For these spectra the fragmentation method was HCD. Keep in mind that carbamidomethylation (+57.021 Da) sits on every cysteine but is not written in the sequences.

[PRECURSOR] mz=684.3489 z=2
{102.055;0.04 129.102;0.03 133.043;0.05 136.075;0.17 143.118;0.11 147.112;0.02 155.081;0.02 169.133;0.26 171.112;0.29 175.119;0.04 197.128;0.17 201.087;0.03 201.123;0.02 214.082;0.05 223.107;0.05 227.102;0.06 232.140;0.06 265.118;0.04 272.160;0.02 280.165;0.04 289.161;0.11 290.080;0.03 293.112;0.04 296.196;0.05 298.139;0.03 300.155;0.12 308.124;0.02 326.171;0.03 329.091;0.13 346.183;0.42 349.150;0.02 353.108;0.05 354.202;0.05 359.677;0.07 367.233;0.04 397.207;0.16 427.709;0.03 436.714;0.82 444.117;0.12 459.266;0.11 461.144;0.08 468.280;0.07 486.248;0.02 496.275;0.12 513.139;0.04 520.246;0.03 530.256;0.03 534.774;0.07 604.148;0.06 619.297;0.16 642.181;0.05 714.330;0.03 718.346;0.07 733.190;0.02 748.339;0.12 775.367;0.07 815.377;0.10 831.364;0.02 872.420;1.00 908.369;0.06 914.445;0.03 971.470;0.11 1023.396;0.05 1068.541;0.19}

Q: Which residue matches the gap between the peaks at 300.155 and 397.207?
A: A residue mass of 97.053, that of proline (P), matches the observed gap of 97.052.

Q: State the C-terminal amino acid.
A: Arginine, i.e. R.

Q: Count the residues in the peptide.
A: Its length is 15 residues.

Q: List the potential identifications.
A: VAEPVPGPTGGSSGR - 99%

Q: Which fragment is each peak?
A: 872.420 y10, 436.714 y10²⁺, 171.112 b2, 169.133 PV-CO internal, 1068.541 y12, 197.128 PV internal, 397.207 b4, 300.155 b3, 496.275 b5, 143.118 a2, 534.774 y12²⁺, 359.677 y8²⁺, 468.280 a5, 718.346 y8, 775.367 y9, 227.102 EP internal, 232.140 y2, 175.119 y1, 102.055 Imm-E, 298.139 AEP internal, 201.087 AE internal, 520.246 y6, 427.709 y10-H2O²⁺, 326.171 EPV internal, 486.248 y11²⁺, 155.081 PG internal, 272.160 a3

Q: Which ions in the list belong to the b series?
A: b2, b3, b4 and b5.

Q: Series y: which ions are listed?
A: y1, y2, y6, y8, y9, y10, y11 and y12.

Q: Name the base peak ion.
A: m/z 872.420 is assigned as y10, that is, the last 10 residues (PGPTGGSSGR), charge 1+.